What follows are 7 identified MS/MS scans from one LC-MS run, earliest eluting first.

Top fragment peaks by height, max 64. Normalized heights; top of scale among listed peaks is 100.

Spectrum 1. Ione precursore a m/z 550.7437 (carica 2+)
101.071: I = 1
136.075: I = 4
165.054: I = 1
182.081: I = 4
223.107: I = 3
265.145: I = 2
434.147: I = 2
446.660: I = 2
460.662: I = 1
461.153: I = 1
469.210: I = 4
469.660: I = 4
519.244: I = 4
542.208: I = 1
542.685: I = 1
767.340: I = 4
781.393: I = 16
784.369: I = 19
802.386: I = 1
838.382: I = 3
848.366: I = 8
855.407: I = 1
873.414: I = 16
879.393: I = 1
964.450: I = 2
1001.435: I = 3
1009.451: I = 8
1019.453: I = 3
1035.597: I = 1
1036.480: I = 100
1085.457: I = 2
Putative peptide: GM[Oxidation]DRRTDAY
Chance of being right: 0.90
Lower-ranked matches: none
Assigned peaks: Y immonium 136.075; y1 182.081; y6 781.393; b7-CH4SO 784.369; b7 848.366; b8-CH4SO 855.407; y7-NH3 879.393

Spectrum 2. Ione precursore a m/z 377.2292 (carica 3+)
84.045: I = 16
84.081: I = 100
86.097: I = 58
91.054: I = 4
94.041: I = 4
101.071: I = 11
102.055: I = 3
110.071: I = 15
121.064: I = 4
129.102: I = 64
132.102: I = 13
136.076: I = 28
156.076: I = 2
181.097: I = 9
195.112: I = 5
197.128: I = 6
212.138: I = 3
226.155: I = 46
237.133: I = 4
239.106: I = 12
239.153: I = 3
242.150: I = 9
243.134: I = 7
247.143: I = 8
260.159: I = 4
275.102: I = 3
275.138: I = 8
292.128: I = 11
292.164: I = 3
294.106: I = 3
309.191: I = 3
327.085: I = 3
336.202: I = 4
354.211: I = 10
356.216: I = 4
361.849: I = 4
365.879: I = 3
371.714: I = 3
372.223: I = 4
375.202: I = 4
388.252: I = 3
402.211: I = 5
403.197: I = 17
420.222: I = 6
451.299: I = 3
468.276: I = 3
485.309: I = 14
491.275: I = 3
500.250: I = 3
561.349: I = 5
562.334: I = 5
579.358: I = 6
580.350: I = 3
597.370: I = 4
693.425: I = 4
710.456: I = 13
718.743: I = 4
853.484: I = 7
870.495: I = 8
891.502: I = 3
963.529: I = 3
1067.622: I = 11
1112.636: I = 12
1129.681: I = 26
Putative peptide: KYQPKPKQI
Chance of being right: 0.99
Lower-ranked matches: none
Assigned peaks: Q-NH3 immonium 84.045; K-NH3 immonium 84.081; L/I immonium 86.097; Q immonium 101.071; y1 132.102; Y immonium 136.076; y2-H2O 242.150; y2-NH3 243.134; y2 260.159; b2-NH3 275.138; b2 292.164; int QPK 354.211; b6²⁺ 371.714; y3 388.252; b3-H2O 402.211; b3-NH3 403.197; b3 420.222; int PKPK 451.299; y4-NH3 468.276; y4 485.309; b8-NH3²⁺ 491.275; b4-NH3 500.250; int PKPKQ 579.358; y6-NH3 693.425; y6 710.456; b7-NH3 853.484

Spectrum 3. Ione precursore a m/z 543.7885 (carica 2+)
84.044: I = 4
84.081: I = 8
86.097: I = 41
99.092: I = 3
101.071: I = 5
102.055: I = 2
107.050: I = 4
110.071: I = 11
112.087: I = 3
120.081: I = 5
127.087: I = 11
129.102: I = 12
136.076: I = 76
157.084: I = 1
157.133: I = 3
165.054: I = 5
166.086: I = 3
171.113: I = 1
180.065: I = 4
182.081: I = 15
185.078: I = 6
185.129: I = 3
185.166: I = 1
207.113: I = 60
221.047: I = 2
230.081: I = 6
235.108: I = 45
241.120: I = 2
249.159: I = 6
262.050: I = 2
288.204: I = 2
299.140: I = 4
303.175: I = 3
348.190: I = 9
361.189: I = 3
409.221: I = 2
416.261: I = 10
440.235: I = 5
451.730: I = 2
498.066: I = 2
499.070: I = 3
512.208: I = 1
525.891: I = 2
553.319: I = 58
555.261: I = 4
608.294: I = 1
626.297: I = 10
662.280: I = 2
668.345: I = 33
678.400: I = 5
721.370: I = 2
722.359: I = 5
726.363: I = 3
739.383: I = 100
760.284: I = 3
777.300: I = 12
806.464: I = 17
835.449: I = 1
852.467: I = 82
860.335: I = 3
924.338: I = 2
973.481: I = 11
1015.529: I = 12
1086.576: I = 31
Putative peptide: AYLADHQRI
Chance of being right: 0.99
Lower-ranked matches: none
Assigned peaks: Q-NH3 immonium 84.044; L/I immonium 86.097; Q immonium 101.071; H immonium 110.071; R-NH3 immonium 112.087; Y immonium 136.076; int LA-CO 157.133; int LA 185.129; a2 207.113; b2 235.108; y2 288.204; b3 348.190; y6-H2O²⁺ 361.189; y3 416.261; y4 553.319; y5 668.345; y6-H2O 721.370; y6-NH3 722.359; y6 739.383; y7 852.467; y8 1015.529

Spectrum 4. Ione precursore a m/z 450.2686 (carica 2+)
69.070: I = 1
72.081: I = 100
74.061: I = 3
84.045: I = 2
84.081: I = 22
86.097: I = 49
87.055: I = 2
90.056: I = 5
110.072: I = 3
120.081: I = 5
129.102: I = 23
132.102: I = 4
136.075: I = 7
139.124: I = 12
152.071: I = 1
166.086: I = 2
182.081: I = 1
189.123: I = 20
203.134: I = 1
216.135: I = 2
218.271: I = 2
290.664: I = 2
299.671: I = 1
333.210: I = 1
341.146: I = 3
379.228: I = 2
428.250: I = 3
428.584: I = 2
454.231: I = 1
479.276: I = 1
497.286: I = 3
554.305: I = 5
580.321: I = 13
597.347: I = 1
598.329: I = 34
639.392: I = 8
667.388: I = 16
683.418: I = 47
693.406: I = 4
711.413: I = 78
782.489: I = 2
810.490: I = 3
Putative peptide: TPRAATIVA
Chance of being right: 0.99
Lower-ranked matches: none
Assigned peaks: V immonium 72.081; a1 74.061; L/I immonium 86.097; y1 90.056; y2 189.123; b6-H2O²⁺ 290.664; b6²⁺ 299.671; b5-H2O 479.276; b5 497.286; b6-H2O 580.321; b6 598.329; y7-H2O 683.418; b7-H2O 693.406; b7 711.413; a8 782.489; b8 810.490

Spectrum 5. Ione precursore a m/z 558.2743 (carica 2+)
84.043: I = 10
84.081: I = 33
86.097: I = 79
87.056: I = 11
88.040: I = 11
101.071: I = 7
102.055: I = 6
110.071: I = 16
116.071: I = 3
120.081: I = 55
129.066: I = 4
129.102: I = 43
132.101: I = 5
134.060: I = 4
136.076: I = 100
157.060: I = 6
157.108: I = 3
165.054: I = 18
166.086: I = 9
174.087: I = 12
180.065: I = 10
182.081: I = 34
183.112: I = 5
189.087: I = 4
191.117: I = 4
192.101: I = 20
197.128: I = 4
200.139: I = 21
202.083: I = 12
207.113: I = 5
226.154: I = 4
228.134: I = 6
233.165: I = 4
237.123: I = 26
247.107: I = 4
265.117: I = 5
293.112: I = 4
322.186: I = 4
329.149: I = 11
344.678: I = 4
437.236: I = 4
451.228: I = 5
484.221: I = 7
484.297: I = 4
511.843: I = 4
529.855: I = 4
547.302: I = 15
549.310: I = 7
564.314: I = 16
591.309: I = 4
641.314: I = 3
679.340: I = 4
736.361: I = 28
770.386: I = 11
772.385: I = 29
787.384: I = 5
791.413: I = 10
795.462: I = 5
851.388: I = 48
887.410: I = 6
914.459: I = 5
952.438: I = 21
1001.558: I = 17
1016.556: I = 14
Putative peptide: NSSEKLQFY
Chance of being right: 0.85
Lower-ranked matches: none
Assigned peaks: E-H2O immonium 84.043; K-NH3 immonium 84.081; L/I immonium 86.097; a1 87.056; Q immonium 101.071; E immonium 102.055; F immonium 120.081; Y immonium 136.076; a2 174.087; y1 182.081; b2 202.083; b5-NH3²⁺ 265.117; y2 329.149; y7 914.459
Further peaks fit a co-eluting peptide: YTDGDLERF (2+, m/z 558.25): y1 166.086; y2 322.186; y3 451.228; y4 564.314; y5 679.340; y6 736.361; y7 851.388; y8 952.438

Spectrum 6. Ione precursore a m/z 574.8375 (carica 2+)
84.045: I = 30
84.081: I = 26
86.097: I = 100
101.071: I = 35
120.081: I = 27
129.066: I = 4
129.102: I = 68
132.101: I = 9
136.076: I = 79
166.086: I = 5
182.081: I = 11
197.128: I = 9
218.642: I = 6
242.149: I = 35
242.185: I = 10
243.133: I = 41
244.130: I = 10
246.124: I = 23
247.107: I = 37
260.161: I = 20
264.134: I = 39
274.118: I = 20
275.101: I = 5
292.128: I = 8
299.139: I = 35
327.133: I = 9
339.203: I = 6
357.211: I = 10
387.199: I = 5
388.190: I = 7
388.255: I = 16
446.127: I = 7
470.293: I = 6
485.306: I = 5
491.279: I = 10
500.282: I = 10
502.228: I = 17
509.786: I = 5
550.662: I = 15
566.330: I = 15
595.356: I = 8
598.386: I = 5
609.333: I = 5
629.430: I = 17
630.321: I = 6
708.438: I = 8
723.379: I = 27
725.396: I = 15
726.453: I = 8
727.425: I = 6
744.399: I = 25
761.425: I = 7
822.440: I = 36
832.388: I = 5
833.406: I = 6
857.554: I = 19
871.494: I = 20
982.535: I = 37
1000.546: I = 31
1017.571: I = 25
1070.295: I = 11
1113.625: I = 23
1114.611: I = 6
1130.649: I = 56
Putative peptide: QYLDKLKQL
Chance of being right: 0.99
Lower-ranked matches: none
Assigned peaks: Q-NH3 immonium 84.045; K-NH3 immonium 84.081; L/I immonium 86.097; a1 101.071; y1 132.101; Y immonium 136.076; y2-H2O 242.149; int KL 242.185; y2-NH3 243.133; int DK 244.130; y2 260.161; a2 264.134; b2-H2O 274.118; b2-NH3 275.101; b2 292.128; int LDK 357.211; b3-H2O 387.199; b3-NH3 388.190; y3 388.255; int LDKL 470.293; int DKLK 485.306; b8-H2O²⁺ 500.282; b4-H2O 502.228; prec-NH3²⁺ 566.330; y5 629.430; b5-H2O 630.321; y6-H2O 726.453; y6-NH3 727.425; b6-NH3 744.399; b6 761.425; y7 857.554; b7-H2O 871.494; b8-NH3 1000.546; b8 1017.571

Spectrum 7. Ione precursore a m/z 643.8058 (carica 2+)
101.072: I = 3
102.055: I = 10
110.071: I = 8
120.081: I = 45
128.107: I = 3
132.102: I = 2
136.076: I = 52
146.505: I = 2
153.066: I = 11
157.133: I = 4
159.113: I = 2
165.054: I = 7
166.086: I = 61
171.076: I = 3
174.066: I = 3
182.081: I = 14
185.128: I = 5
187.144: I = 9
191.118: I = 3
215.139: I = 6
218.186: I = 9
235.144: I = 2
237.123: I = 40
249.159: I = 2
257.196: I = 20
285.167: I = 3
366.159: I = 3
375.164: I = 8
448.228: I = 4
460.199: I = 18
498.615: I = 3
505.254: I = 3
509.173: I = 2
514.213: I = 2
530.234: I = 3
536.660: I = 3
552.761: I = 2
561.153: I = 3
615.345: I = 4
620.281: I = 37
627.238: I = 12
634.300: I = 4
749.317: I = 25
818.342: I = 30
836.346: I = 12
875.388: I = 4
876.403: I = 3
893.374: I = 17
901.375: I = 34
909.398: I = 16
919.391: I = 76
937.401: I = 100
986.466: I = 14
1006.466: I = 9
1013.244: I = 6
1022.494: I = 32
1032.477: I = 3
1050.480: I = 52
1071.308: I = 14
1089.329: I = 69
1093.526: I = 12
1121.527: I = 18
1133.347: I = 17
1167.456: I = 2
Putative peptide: RQYGDESTLAF
Chance of being right: 0.99
Lower-ranked matches: none
Assigned peaks: Q immonium 101.072; E immonium 102.055; F immonium 120.081; Y immonium 136.076; int LA-CO 157.133; y1 166.086; int LA 185.128; int TL-CO 187.144; int TL 215.139; y2 237.123; b2 285.167; b6-H2O²⁺ 366.159; b6²⁺ 375.164; b3 448.228; b8-H2O²⁺ 460.199; b4 505.254; b10-NH3²⁺ 552.761; b5 620.281; b6 749.317; b7-H2O 818.342; b7 836.346; b8-H2O 919.391; b8 937.401; a9 1022.494; b9-H2O 1032.477; b9 1050.480; a10 1093.526; b10 1121.527

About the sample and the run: Sample from Homo sapiens. Sample details: extract: MHC class I immunoprecipitated peptides. Data were acquired on peptides that had not been treated with a protease. Analysis was carried out on orbitrap.